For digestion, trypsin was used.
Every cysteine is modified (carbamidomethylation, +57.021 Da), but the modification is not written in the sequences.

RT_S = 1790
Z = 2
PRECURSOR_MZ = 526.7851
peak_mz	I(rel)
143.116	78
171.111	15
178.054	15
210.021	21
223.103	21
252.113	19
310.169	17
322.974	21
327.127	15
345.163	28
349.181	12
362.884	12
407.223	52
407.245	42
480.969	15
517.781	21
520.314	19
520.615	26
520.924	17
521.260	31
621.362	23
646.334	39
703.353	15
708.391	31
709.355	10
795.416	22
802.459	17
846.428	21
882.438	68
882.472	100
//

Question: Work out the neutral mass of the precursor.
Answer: The expression (m/z − 1.00728) × 2 evaluates to 1051.556 Da.

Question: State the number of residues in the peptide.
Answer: Residue count: 10.

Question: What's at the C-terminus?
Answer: Residue: lysine (K).

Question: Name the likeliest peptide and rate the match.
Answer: GISSSTIPYK
Assignment confidence: 0.99

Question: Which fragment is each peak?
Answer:
- 882.472: y8
- 143.116: a2
- 407.223: y3
- 646.334: b7
- 708.391: y6
- 621.362: y5
- 795.416: y7
- 517.781: p-H2O^2+
- 520.314: y4
- 310.169: y2
- 171.111: b2

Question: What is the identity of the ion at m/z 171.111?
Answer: m/z 171.111 is b2: the first 2 residues (GI), charge 1+.